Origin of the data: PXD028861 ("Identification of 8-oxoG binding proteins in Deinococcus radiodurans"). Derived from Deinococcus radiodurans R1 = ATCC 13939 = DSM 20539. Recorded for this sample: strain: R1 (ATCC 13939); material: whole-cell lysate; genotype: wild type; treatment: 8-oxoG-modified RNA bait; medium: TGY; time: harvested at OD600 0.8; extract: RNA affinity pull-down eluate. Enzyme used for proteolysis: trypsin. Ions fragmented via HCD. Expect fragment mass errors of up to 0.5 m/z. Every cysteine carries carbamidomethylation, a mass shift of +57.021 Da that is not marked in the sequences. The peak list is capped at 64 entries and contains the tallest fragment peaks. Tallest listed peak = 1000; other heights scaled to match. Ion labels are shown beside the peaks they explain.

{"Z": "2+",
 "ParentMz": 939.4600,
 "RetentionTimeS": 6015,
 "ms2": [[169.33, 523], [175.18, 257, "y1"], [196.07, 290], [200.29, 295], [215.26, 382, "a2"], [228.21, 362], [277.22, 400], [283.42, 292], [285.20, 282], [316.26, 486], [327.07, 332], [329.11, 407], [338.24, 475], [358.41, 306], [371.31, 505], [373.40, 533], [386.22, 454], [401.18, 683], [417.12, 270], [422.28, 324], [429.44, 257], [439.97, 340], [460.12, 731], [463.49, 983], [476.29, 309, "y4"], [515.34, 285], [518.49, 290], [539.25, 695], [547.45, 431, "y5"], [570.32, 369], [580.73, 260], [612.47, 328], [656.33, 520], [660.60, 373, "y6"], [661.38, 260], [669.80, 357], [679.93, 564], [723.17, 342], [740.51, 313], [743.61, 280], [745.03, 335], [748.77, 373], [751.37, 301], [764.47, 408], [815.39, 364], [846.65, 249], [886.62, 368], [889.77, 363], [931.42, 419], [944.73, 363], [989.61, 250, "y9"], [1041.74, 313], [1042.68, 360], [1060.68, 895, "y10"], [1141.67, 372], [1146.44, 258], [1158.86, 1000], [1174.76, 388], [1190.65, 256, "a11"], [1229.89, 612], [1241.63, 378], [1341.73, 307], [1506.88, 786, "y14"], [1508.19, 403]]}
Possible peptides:
1. LEEPGYEADDVIASLTR 0.90
Modifications: none | Elemental formula: C81H128N20O31 | Precursor error: +0.0 ppm | Bonds covered: 7 of 16 | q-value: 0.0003 | Protein: DNA polymerase I (polA, P52027) | Protein positions: 146-162 | Organism: Deinococcus radiodurans